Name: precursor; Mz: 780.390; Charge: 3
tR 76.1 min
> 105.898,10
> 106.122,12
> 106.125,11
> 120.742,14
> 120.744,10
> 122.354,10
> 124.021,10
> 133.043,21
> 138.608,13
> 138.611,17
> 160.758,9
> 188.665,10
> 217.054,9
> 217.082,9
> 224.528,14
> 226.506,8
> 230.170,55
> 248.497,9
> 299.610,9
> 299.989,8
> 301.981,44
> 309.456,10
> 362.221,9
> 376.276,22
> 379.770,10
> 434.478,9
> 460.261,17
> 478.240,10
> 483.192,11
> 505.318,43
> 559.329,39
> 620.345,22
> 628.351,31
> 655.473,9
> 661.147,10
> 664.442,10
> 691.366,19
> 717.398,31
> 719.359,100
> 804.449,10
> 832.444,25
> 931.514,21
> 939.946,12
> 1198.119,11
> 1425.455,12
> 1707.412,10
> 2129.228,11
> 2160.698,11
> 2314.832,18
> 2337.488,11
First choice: (+229.16)-ETVC(+57.02)IVLSDDTC(+57.02)PDEK(+229.16)
How sure: almost certain, 99%
Alternatives: -
Formula: C92[13C]8H165N21[15N]2O36S2
Calculated monoisotopic mass: 2338.1438 Da
Backbone bonds with an ion: 9 of 15
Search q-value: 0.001
Neutral mass: 2338.148 Da
Residues the ladder does not order: E1-T2, L7-C12
Peak labels: 719.36: b4, 230.17: whole tag, 505.32: y2, 559.33: b3, 717.40: y4, 832.44: b5, 376.28: y1, 620.35: y3, 931.51: b6, 133.04: imm C(cam), 691.37: a4, 460.26: b2, 804.45: a5

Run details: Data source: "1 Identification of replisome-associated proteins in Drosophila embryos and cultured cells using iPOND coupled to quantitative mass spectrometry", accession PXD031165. The sample was obtained from Drosophila melanogaster. Conditions of this sample: material: whole embryos; time: 3-5 h after egg laying (post-MZT); extract: iPOND streptavidin pull-down of EdU-labelled nascent chromatin; multiplexed conditions: EdU pulse and thymidine chase replicates. Protein digestion was performed with trypsin. Fragmentation technique: HCD.